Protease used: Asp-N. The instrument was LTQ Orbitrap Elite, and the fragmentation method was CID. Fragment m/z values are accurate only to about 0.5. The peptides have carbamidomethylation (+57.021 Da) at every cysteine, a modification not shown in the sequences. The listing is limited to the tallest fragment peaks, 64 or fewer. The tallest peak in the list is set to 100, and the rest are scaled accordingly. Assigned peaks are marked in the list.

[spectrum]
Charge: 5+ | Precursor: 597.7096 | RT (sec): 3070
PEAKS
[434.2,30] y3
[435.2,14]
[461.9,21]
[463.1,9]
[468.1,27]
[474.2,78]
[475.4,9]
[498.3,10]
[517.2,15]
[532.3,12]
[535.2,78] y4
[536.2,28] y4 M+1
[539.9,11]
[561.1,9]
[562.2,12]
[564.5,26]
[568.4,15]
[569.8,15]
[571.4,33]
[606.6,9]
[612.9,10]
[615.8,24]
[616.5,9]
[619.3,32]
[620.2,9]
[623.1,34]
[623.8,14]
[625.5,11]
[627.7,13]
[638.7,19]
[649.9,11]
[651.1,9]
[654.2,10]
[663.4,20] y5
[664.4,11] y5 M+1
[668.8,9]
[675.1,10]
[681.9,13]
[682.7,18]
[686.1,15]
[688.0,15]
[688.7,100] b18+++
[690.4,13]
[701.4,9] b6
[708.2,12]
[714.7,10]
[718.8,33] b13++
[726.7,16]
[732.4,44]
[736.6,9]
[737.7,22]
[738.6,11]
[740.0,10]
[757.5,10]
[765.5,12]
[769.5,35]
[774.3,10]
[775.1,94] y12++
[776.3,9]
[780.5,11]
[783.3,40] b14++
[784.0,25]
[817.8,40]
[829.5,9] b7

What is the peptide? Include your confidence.
DQIRTSQGPKHTSEIRLDMQKTMQR (99%)

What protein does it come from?
Probable succinate dehydrogenase [ubiquinone] flavoprotein subunit, mitochondrial (sdh1, Q9UTJ7), residues 491 to 515.

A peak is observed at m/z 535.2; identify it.
The m/z 535.2 peak is y4, meaning the last 4 residues (TMQR), charge 1+.

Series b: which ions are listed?
b6, b7, b13, b14 and b18.